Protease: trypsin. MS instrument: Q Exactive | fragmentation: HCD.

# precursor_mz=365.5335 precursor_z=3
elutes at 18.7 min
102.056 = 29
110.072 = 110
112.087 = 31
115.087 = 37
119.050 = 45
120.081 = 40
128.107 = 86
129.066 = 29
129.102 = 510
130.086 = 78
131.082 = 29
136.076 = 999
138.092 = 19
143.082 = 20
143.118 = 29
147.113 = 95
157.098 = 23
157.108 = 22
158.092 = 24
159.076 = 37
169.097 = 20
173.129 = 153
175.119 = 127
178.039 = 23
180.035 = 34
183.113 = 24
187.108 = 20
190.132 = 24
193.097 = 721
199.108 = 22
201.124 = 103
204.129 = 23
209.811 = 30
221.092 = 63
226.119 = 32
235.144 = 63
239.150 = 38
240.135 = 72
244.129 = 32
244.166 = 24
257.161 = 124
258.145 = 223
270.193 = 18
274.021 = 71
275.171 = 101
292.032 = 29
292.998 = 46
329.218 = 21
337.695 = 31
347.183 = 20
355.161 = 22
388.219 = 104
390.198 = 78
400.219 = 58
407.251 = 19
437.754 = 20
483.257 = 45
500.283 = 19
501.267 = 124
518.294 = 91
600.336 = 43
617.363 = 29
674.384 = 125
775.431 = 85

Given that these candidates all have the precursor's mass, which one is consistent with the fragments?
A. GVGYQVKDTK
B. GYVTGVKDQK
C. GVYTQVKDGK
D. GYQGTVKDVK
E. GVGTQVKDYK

B fits best. The matched b and y ions number 2 for A, 12 for B, 6 for C, 3 for D and 2 for E.

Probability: 99%
Interpreted peaks:
129.10  y1-H2O
130.09  y1-NH3
131.08  int. TG-CO
136.08  imm Y
138.09  y2++
147.11  y1
157.10  int. GV
159.08  int. TG
173.13  int. VT-CO
183.11  int. VT-H2O
193.10  a2
201.12  int. VT
221.09  b2
244.13  int. KD
257.16  y2-H2O
258.15  y2-NH3
275.17  y2
337.70  y6++
388.22  y7++
390.20  y3
400.22  int. GVKD
437.75  y8++
500.28  y4-H2O
501.27  y4-NH3
518.29  y4
600.34  y5-NH3
617.36  y5
674.38  y6
775.43  y7